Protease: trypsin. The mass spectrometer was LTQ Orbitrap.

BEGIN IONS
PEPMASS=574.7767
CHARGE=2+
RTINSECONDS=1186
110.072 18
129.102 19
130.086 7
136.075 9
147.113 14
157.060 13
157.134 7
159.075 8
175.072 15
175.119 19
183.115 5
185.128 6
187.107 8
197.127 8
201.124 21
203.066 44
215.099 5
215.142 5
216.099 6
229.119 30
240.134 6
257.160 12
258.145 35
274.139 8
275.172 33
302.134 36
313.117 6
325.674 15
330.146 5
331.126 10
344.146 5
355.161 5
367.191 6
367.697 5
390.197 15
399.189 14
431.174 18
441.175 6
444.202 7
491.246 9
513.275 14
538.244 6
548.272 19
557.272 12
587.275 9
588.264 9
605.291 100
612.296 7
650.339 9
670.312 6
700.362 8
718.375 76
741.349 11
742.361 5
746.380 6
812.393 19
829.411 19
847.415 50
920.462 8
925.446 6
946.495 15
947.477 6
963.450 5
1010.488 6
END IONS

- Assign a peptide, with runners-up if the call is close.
  #1 SDVELGGTDQK (0.99)

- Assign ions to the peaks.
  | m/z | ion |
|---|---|
| 147.113 | y1 |
| 275.172 | y2 |
| 390.197 | y3 |
| 491.246 | y4 |
| 548.272 | y5 |
| 605.291 | y6 |
| 718.375 | y7 |
| 847.415 | y8 |
| 946.495 | y9 |
| 203.066 | b2 |
| 302.134 | b3 |
| 431.174 | b4 |
| 129.102 | y1-H2O |
| 130.086 | y1-NH3 |
| 257.160 | y2-H2O |
| 258.145 | y2-NH3 |
| 587.275 | y6-H2O |
| 588.264 | y6-NH3 |
| 700.362 | y7-H2O |
| 829.411 | y8-H2O |
| 741.349 | b8-H2O |
| 175.072 | a2 |
| 274.139 | a3 |
| 159.075 | internal GT |
| 201.124 | internal VE-CO |
| 216.099 | internal GGT |
| 229.119 | internal VE |
| 331.126 | internal GGTD |
| 344.146 | internal DVE |